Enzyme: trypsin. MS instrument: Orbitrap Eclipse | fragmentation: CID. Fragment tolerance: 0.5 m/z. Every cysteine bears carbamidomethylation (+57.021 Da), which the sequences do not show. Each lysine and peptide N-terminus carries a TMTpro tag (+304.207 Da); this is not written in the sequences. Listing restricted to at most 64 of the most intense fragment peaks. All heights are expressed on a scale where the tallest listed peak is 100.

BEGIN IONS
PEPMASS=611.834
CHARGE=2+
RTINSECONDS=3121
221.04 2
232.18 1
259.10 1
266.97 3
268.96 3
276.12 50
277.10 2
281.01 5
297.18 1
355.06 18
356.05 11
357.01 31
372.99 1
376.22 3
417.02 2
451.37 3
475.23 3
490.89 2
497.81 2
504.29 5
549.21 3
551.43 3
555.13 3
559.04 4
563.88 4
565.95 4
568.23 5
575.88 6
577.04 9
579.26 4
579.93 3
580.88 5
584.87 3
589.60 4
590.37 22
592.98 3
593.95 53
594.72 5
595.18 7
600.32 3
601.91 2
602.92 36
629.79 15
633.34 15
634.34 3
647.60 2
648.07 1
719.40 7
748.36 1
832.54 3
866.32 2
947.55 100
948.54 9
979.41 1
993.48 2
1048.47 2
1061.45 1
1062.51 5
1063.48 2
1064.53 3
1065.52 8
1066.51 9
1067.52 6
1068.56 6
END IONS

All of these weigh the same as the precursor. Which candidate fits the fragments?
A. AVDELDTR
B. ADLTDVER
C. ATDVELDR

A, which is AVDELDTR. Matched b and y ions: 11 for A, 3 for B and 3 for C.

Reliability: 99%
Peak annotations: 276.12 = y2, 376.22 = b1, 475.23 = b2, 504.29 = y4, 590.37 = b3, 602.92 = precursor-H2O²⁺, 633.34 = y5, 634.34 = y5 13C, 719.40 = b4, 832.54 = b5, 947.55 = b6, 948.54 = b6 13C, 1048.47 = b7